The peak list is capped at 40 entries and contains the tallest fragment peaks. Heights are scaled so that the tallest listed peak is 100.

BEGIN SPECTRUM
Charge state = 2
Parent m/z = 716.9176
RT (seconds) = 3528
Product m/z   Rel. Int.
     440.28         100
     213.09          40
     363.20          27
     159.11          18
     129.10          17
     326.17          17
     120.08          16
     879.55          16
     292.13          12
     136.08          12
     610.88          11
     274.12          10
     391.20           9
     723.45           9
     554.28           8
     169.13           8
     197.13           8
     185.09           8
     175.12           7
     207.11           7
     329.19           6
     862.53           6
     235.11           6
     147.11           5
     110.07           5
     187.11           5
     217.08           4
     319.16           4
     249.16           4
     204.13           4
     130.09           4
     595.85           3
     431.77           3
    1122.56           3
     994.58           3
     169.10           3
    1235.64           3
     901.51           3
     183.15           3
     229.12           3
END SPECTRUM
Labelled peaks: int. PA = 169.10, y1 = 175.12, a2 = 185.09, b2 = 213.09, int. DI = 229.12, b3 = 326.17, y3 = 329.19, y8-NH3++ = 431.77, y8++ = 440.28, b5 = 554.28, y11++ = 610.88, y8-NH3 = 862.53, y8 = 879.55, y9 = 994.58
Peptide candidates:
1. PDIIDPAILRPGR	0.80
2. PDLIDPALLRPGR	0.20
The sequence fits with Ile and with Leu.

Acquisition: Biological source: Drosophila melanogaster. Digestion: trypsin. Which instrument and fragmentation? Q Exactive and HCD.